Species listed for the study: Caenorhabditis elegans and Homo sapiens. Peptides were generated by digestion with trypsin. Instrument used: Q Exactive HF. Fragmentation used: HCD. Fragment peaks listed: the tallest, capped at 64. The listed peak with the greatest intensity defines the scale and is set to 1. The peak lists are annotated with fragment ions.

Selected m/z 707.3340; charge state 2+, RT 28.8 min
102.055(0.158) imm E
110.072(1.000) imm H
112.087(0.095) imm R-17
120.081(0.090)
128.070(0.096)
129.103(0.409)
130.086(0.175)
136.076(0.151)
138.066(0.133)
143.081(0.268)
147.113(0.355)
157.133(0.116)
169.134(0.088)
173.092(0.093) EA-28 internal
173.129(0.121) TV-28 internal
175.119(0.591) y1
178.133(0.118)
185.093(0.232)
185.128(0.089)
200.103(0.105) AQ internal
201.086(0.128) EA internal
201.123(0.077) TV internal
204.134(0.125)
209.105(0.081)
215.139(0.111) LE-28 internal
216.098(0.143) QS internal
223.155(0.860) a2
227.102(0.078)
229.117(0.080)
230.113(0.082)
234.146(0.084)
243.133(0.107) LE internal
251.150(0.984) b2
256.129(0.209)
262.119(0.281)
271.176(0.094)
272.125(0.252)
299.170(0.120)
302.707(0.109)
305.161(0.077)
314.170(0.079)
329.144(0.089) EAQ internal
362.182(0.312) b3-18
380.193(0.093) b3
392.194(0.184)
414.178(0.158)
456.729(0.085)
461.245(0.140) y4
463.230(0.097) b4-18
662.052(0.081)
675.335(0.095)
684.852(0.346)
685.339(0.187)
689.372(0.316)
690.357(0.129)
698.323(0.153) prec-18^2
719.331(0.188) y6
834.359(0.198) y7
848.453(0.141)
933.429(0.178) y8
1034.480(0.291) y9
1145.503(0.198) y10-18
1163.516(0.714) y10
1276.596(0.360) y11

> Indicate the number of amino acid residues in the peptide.
It has 12 residues.

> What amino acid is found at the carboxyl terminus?
That is arginine (R).

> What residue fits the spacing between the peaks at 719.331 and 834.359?
They sit 115.028 apart, and that matches aspartate (D) (residue mass 115.027).

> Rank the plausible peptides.
HLETVDEEAQSR (0.99)

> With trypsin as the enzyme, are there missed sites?
Missed sites: 0.

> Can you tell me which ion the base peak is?
At m/z 110.072: imm H, corresponding to the immonium ion of histidine.

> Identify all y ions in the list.
y1, y4, y6, y7, y8, y9, y10 and y11.